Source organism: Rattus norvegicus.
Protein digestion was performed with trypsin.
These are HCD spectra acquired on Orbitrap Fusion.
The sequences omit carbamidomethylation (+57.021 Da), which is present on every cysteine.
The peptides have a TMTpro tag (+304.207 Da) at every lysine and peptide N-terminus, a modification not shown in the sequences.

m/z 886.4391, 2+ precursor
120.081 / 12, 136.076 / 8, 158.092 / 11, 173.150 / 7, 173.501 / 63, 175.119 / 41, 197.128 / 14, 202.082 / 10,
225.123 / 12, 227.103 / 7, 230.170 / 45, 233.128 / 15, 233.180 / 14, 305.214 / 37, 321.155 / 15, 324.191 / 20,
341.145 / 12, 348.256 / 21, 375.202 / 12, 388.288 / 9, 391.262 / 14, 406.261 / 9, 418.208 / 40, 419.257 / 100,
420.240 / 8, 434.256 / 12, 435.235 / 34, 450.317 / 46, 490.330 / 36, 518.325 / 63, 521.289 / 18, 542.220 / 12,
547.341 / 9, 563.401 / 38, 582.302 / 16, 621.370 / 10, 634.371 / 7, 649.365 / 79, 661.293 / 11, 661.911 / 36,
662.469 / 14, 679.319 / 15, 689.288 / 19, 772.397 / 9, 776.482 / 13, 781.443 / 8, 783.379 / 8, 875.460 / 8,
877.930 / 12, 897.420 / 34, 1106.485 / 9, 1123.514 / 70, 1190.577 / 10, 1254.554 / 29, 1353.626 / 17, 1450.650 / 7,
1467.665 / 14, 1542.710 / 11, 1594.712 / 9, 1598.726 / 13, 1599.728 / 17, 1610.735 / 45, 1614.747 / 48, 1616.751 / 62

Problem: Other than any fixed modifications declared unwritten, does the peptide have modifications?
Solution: Modifications to report: none.

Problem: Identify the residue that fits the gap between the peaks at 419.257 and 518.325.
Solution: The step is 99.068; valine (V) has residue mass 99.068 and matches it.

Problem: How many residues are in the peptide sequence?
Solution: The peptide has 12 residues.

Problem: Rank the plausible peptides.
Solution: NVMPENSNFPYR
Probability correct: 0.99

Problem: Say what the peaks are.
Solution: 120.081 -> imm(F), 136.076 -> imm(Y), 158.092 -> y1-NH3, 175.119 -> y1, 202.082 -> internal NS, 227.103 -> internal PE, 305.214 -> tag ion, 321.155 -> y2-NH3, 341.145 -> internal PEN, 391.262 -> a1, 418.208 -> y3-NH3, 419.257 -> b1, 435.235 -> y3, 490.330 -> a2, 518.325 -> b2, 542.220 -> internal PENSN, 582.302 -> y4, 621.370 -> a3, 649.365 -> b3, 679.319 -> y5-NH3, 689.288 -> internal PENSNF, 783.379 -> y6, 875.460 -> b5, 877.930 -> parent-NH3++, 897.420 -> y7, 1106.485 -> y9-NH3, 1123.514 -> y9, 1190.577 -> b8, 1254.554 -> y10, 1353.626 -> y11

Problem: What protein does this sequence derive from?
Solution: Adenylate kinase 5 (Ak5, A0A8I6GL77), residues 138 to 149.